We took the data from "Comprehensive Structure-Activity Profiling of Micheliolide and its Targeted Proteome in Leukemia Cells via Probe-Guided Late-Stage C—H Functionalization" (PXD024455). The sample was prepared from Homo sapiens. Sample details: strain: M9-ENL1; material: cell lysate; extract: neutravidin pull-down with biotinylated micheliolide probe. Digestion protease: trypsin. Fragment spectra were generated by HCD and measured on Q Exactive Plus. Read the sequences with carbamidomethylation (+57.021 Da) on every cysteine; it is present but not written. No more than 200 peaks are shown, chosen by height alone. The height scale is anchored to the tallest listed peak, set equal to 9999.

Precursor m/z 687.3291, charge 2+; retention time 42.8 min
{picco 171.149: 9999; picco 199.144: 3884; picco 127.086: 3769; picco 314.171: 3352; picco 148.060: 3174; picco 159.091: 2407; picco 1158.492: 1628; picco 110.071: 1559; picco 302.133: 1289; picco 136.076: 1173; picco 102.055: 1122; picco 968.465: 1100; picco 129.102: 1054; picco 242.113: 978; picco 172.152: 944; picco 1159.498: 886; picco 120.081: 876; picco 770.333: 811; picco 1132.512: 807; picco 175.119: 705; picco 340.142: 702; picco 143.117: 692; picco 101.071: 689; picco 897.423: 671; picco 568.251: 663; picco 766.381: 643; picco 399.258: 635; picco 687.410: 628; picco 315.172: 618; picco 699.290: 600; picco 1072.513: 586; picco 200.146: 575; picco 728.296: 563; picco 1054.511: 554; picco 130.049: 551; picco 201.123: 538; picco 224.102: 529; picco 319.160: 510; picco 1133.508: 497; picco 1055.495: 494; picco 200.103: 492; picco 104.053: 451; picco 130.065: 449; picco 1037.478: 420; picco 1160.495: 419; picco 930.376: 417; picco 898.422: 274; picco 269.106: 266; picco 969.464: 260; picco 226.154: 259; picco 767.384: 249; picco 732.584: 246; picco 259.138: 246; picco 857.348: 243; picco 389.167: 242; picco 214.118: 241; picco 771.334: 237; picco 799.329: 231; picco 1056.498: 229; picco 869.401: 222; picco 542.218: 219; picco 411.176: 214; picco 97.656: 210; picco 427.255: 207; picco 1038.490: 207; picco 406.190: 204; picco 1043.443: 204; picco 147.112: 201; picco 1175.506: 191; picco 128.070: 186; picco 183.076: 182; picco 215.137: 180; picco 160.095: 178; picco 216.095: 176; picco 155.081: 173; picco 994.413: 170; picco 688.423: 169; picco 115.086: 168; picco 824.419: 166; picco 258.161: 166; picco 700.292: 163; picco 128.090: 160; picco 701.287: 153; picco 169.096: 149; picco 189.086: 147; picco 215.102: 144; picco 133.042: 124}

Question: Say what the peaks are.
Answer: 148.060 is y1 +E, 319.160 is y2 +K(+43.01), 406.190 is y3 +S, 1175.506 is y10, 199.144 is b2 +VV, 314.171 is b3 +D, 427.255 is b4 +L, 766.381 is b7 +MAH, 897.423 is b8 +M, 968.465 is b9 +A, 1055.495 is b10 +S, 130.049 is y1-H2O, 302.133 is y2-NH3, 389.167 is y3-NH3, 728.296 is y6-NH3, 799.329 is y7-NH3, 930.376 is y8-NH3, 1043.443 is y9-NH3, 1158.492 is y10-NH3, 1037.478 is b10-H2O, 171.149 is a2, 399.258 is a4, 215.102 is internal VD, 259.138 is internal SK(+43.01), 269.106 is internal HM, 340.142 is internal MAH, 411.176 is internal AHMA, 102.055 is E immonium, 104.053 is M immonium, 110.071 is H immonium, 172.152 is a2 13C, 200.146 is b2 13C, 315.172 is b3 13C, 767.384 is b7 13C, 898.422 is b8 13C, 969.464 is b9 13C, 1038.490 is b10-H2O 13C, 1056.498 is b10 13C, 1159.498 is y10-NH3 13C, 1160.495 is y10-NH3 13C2

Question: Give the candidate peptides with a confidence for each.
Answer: VVDLMAHMASK(+43.01)E
Conf.: strong

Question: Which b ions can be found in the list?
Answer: b2, b3, b4, b7, b8, b9 and b10.

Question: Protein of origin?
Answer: Glyceraldehyde-3-phosphate dehydrogenase (GAPDH, P04406), residues 324 to 335.

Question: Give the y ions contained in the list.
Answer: y1, y2, y3 and y10.

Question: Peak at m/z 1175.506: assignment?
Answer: m/z 1175.506 corresponds to y10, i.e. the last 10 residues (DLMAHMASKE), charge 1+.